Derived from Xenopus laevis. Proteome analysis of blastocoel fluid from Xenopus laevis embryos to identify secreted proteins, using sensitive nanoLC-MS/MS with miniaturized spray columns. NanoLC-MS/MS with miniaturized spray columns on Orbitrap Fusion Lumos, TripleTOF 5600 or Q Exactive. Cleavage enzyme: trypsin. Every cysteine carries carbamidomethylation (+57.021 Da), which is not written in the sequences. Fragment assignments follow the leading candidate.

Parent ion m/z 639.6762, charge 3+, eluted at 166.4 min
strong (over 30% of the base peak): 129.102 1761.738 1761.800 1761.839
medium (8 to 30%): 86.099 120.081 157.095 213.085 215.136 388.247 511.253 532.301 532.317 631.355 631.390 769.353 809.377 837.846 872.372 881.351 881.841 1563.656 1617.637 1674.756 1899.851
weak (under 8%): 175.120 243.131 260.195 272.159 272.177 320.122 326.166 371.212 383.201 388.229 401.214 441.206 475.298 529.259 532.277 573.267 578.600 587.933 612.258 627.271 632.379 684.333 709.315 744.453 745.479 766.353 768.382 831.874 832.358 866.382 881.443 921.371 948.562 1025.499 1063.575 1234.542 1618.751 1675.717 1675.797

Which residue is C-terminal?
Lysine [K].

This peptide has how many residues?
It contains 19 residues.

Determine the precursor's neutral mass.
1916.007 Da, calculated as (m/z − 1.00728) × 3.

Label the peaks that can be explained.
86.099 immonium L/I; 120.081 immonium F; 129.102 y1-H2O; 215.136 a2; 243.131 b2; 260.195 y2; 272.159 int LSA; 320.122 int DGF; 383.201 b4-H2O; 401.214 b4; 441.206 int PDID; 475.298 y5; 511.253 b5-H2O; 529.259 b5; 532.301 y11++; 532.317 y6; 631.390 y7; 744.453 y8; 948.562 y10; 1063.575 y11

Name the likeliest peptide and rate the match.
* ELSAQPDIDGFLVGGASLK | 99%

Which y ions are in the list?
y2, y5, y6, y7, y8, y10 and y11.